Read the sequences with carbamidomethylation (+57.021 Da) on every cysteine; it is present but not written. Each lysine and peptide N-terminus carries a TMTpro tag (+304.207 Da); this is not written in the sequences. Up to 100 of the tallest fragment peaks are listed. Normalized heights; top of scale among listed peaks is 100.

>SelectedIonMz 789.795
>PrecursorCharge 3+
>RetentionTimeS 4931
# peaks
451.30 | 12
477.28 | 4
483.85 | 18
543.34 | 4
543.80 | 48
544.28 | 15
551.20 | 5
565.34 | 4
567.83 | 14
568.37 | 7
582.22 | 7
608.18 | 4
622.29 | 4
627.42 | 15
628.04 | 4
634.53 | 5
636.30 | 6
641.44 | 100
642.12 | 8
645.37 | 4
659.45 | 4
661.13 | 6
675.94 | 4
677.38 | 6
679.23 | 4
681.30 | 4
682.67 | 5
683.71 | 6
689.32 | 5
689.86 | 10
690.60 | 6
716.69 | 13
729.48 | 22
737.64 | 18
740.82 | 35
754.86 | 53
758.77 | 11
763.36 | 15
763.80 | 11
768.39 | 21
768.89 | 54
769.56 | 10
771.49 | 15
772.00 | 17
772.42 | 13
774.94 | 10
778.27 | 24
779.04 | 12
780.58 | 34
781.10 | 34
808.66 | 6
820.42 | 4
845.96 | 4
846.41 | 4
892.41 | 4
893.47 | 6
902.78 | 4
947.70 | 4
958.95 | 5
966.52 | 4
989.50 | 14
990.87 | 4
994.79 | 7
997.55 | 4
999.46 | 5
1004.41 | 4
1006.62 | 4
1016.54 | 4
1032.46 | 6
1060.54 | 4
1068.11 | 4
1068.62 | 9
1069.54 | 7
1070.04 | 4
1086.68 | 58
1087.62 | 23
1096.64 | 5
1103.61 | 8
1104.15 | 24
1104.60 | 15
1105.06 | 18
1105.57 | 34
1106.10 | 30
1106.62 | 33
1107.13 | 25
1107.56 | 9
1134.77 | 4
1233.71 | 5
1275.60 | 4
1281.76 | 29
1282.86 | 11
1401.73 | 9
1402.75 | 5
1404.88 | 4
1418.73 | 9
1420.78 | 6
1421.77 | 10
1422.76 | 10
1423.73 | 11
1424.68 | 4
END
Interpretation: TQKPAFPPYFMK (prob. 99%)
Formula: C95[13C]21H178N18[15N]6O25S | Theoretical neutral mass: 2366.3642 Da | Intensity explained: 30% | Cleavages seen: 7 of 11 | Taxon: Streptomyces formicae
Peak identities:
ion	m/z
y1	451.30
y3	729.48
y4	892.41
y5	989.50
y6	1086.68
y6++	543.80
y7	1233.71
y9	1401.73
b3	966.52
b3++	483.85
b5	1134.77
b5++	567.83
b6	1281.76
b6++	641.44
b7++	689.86
y6 M+1	1087.62
b6 M+1	1282.86
y9 M+1	1402.75

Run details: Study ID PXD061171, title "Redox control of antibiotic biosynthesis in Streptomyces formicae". Sample origin: Streptomyces formicae. The protease used was trypsin. The fragmentation method was CID, and the measurements were made on Orbitrap Eclipse. Fragment m/z values are accurate only to about 0.5.